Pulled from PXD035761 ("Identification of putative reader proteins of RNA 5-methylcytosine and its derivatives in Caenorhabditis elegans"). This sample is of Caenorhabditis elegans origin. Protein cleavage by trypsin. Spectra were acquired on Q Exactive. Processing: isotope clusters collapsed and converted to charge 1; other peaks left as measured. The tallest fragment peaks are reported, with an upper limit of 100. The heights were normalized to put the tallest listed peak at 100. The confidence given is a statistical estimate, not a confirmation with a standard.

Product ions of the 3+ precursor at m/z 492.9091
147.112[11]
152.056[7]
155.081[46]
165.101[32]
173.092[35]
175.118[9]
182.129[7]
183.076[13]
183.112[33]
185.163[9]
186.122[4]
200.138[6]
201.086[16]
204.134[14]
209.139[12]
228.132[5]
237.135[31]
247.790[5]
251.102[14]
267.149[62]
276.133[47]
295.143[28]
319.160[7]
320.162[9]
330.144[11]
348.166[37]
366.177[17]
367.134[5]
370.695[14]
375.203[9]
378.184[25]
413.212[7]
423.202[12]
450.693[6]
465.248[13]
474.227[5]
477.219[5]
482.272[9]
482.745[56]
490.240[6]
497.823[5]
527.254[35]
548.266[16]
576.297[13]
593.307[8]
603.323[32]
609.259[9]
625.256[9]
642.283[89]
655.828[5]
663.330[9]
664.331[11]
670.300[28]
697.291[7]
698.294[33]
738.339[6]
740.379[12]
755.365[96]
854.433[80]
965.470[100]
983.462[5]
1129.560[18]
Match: EAFFQVLDNHEK - near certain, 99%
Modifications: none; Formula: C67H97N17O21; Precursor mass error: +0.7 ppm; Share of listed intensity explained: 61%; Protein: WW domain-containing protein (tcer-1, Q95PX7); Taxon: Caenorhabditis elegans; Order not fixed by the main ion series: E1-A2, F4-Q5, H10-E11
Fragment matches: {"y(1)": 147.112, "a(2)": 173.092, "b(2)-18": 183.076, "QV-28 internal": 200.138, "b(2)": 201.086, "QV internal": 228.132, "FF-28 internal": 267.149, "FQ internal": 276.133, "FF internal": 295.143, "a(3)": 320.162, "b(3)-18": 330.144, "AFF internal": 366.177, "DNH internal": 367.134, "FQV internal": 375.203, "y(6)^2+": 378.184, "y(3)": 413.212, "FFQ internal": 423.202, "y(8)-18^2+": 482.745, "y(4)": 527.254, "y(5)-17": 625.256, "y(5)": 642.283, "y(6)-17": 738.339, "y(6)": 755.365, "y(7)": 854.433, "y(8)-17": 965.470, "y(9)": 1129.560}